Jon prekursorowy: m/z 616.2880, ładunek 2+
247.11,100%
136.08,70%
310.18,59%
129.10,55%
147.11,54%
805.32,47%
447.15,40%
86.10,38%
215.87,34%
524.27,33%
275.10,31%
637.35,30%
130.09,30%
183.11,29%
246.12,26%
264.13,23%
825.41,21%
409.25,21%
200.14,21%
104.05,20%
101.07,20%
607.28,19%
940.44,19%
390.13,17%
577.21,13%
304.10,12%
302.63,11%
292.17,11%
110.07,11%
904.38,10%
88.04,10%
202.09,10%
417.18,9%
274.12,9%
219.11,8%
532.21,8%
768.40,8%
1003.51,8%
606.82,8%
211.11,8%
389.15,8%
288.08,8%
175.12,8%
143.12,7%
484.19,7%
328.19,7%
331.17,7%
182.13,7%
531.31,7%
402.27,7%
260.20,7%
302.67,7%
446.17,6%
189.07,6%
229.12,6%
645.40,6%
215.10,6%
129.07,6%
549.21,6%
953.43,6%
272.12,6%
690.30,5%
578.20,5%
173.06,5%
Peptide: QYDGMIDVYK
Conf.: 99%
Monoisotopic mass: 1230.5591 Da
Mass error: +1.9 ppm
Species: Echinococcus multilocularis
Annotated peaks: 136.08 Y immonium, 310.18 y2, 129.10 y1-H2O, 147.11 y1, 805.32 b7-H2O, 447.15 b4-NH3, 86.10 L/I immonium, 524.27 y4, 275.10 b2-NH3, 637.35 y5, 130.09 y1-NH3, 264.13 a2, 825.41 y7, 409.25 y3, 104.05 M immonium, 101.07 a1, 607.28 prec-H2O^2, 940.44 y8, 390.13 b3-NH3, 577.21 b5-H2O, 304.10 int(DGM), 292.17 y2-H2O, 904.38 b8-H2O, 88.04 D immonium, 417.18 int(DGMI), 274.12 b2-H2O, 768.40 y6, 389.15 b3-H2O, 328.19 int(IDV), 446.17 b4-H2O, 189.07 int(GM), 229.12 int(ID), 215.10 int(DV), 690.30 b6-H2O, 578.20 b5-NH3, 173.06 int(DG)

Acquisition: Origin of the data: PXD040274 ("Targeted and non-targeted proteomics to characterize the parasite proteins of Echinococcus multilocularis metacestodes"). Taxonomy: Echinococcus multilocularis. Recorded for this sample: material: metacestode vesicle tissue; method: nanoLC C18, Q Exactive, data-dependent label-free. Protein cleavage by trypsin. These are HCD spectra.